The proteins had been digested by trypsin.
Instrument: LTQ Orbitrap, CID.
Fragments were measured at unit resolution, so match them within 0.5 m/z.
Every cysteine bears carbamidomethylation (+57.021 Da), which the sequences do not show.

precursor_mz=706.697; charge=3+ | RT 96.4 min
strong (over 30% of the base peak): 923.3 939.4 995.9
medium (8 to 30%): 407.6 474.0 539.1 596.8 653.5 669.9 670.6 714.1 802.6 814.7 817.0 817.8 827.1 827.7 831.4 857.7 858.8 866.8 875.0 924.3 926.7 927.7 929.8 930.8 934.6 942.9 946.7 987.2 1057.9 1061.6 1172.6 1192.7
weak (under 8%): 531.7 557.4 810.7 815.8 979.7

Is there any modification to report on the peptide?
No modifications to list.

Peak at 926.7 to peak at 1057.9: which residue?
It works out to 131.2, which fits methionine (M) (residue mass 131.0).

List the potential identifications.
KLEDDILVMDDQNNKLSK
Estimated confidence: high

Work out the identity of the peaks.
831.4 [y7] | 946.7 [y8 +D] | 474.0 [y8++] | 1061.6 [y9 +D] | 531.7 [y9++] | 1192.7 [y10 +M] | 596.8 [y10++] | 817.0 [y14++] | 939.4 [y16++ +ED] | 995.9 [y17++ +L] | 827.7 [b7] | 926.7 [b8 +V] | 1057.9 [b9 +M] | 1172.6 [b10 +D] | 810.7 [b7-NH3] | 927.7 [b8 isotope]